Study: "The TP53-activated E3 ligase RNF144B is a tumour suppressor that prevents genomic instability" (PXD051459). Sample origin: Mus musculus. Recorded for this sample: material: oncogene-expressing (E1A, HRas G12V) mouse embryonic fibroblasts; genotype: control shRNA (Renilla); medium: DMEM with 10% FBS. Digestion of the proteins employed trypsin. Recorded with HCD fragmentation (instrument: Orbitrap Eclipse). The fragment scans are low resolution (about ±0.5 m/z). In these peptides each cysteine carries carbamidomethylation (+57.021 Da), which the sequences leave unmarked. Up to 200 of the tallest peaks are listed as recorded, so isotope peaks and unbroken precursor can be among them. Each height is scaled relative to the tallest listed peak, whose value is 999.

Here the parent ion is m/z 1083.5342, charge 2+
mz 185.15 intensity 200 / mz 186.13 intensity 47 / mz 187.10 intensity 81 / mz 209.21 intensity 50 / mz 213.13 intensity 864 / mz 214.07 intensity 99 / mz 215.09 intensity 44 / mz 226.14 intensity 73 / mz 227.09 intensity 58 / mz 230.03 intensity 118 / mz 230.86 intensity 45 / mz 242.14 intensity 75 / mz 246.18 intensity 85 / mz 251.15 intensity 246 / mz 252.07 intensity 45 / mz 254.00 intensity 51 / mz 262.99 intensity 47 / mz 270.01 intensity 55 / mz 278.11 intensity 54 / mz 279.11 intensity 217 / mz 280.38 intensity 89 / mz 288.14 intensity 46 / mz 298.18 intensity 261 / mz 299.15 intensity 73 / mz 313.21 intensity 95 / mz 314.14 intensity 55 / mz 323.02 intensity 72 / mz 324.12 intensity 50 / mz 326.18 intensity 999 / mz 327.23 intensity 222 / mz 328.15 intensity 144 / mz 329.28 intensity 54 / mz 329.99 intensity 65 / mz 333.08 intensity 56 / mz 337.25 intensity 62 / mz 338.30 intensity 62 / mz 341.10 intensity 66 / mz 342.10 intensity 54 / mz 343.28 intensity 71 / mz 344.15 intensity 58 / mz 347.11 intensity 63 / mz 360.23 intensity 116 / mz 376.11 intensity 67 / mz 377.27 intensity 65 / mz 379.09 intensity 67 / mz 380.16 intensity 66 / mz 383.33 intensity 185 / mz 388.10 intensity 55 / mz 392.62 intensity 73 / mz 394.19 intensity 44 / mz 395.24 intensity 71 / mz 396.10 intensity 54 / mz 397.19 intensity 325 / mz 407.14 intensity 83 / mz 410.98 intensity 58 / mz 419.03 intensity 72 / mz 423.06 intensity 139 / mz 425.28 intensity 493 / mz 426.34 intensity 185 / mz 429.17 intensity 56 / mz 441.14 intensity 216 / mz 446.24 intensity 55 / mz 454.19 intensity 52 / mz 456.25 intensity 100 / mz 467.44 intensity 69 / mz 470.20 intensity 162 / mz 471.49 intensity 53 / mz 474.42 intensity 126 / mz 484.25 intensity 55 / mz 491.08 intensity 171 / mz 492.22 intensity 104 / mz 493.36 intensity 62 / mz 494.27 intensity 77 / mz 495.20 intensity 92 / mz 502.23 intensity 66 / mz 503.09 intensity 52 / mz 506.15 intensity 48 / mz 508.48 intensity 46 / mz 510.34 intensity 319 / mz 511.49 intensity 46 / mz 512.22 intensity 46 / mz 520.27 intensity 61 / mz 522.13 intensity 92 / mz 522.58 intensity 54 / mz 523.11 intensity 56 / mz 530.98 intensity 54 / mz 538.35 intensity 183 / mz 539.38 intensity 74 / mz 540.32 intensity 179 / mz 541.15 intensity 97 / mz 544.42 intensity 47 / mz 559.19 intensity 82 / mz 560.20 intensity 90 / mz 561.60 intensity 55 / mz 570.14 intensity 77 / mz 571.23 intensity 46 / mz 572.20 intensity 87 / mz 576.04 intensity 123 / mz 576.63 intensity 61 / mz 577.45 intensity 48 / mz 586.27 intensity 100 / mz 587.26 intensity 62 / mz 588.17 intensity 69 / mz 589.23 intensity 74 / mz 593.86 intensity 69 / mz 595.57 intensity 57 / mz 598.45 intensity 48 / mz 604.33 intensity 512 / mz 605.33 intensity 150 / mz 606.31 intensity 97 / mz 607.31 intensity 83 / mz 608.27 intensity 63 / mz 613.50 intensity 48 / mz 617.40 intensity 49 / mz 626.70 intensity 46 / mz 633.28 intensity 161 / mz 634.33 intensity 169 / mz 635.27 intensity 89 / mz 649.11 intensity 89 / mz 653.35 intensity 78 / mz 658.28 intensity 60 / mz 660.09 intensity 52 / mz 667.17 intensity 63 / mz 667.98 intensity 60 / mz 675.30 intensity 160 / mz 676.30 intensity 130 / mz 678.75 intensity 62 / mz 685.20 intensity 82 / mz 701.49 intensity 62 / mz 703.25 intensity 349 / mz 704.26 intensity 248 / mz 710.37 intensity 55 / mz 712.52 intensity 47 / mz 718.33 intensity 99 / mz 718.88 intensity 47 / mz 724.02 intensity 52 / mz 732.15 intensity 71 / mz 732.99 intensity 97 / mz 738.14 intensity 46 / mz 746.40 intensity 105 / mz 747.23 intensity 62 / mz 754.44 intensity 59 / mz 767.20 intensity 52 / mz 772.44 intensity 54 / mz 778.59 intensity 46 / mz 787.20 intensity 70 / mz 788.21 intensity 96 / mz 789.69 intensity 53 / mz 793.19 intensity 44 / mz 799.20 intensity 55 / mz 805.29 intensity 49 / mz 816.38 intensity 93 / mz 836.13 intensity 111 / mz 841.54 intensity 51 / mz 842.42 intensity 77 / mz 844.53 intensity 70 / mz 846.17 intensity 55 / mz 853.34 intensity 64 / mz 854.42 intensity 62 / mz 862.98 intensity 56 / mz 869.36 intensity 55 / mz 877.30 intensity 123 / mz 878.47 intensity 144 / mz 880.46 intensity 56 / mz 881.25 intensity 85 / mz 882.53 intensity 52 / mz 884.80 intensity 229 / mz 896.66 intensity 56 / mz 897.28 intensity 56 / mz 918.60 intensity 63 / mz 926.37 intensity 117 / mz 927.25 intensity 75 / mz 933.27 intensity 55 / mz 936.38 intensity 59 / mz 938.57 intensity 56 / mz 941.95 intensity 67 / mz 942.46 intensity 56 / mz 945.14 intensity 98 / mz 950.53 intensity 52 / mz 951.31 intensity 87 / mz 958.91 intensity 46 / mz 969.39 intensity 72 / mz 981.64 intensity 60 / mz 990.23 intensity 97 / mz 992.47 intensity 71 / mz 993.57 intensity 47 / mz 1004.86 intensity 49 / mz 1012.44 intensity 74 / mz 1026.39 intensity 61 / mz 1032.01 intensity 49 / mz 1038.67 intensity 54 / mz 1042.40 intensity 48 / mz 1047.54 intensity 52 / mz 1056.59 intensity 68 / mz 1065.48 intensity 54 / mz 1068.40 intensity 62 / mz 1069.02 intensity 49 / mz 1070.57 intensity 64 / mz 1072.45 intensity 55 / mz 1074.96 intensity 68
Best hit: DYPDLVLPNFDMLYSHVK, almost certain, 99%
Modified residues: none
Elemental formula: C101H148N22O29S
Precursor mass error: +1.6 ppm
Share of listed intensity explained: 16%
Bonds covered: 13 of 17
Taxon: Mus musculus
Observed mass: 2165.054 Da
Stretches of unproven order: D1-Y2, P8-F10, V17-K18
Fragment assignments: 246.18 (y2+); 251.15 (a2+); 279.11 (b2+); 376.11 (b3+); 383.33 (y3+); 470.20 (y4+); 491.08 (b4+); 586.27 (b5-H2O+); 604.33 (b5+); 605.33 (b5+ 13C); 633.28 (y5+); 675.30 (a6+); 685.20 (b6-H2O+); 703.25 (b6+); 746.40 (y6+); 747.23 (y6+ 13C); 816.38 (b7+); 877.30 (y7+); 992.47 (y8+); 993.57 (y8+ 13C)